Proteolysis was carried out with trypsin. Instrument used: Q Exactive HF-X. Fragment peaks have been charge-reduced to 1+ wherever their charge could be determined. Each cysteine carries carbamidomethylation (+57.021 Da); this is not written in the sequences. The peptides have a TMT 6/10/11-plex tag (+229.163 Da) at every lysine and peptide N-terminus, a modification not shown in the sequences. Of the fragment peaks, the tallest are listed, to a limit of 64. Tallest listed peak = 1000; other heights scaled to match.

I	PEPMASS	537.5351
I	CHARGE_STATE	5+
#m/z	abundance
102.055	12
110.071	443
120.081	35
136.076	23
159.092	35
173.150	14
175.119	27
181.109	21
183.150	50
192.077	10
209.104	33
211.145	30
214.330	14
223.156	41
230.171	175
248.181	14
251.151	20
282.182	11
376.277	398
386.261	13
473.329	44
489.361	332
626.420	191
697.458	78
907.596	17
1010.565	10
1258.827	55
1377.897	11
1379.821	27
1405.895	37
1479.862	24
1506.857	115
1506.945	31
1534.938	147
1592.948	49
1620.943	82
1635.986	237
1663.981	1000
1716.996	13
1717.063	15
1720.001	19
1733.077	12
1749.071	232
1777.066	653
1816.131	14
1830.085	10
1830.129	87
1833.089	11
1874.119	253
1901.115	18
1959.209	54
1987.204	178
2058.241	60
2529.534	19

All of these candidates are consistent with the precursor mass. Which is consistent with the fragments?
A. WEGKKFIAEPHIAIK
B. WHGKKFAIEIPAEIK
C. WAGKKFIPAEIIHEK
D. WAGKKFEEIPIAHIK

D, peptide WAGKKFEEIPIAHIK.

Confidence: 99%
Annotated peaks: imm E (102.055), imm H (110.071), imm F (120.081), imm W (159.092), int(AH-CO) (181.109), int(IP-CO) (183.150), int(AH) (209.104), int(IP) (211.145), int(HI-CO) (223.156), whole tag (230.171), int(HI) (251.151), int(PIA) (282.182), y(1)+ (376.277), y(2)+ (489.361), y(3)+ (626.420), y(4)+ (697.458), y(6)+ (907.596), b(5)+ (1258.827), a(6)+ (1377.897), b(6)+ (1405.895), a(7)+ (1506.945), b(7)+ (1534.938), a(8)+ (1635.986), b(8)+ (1663.981), a(9)+ (1749.071), b(9)+ (1777.066), b(10)+ (1874.119), a(11)+ (1959.209), b(11)+ (1987.204), b(12)+ (2058.241)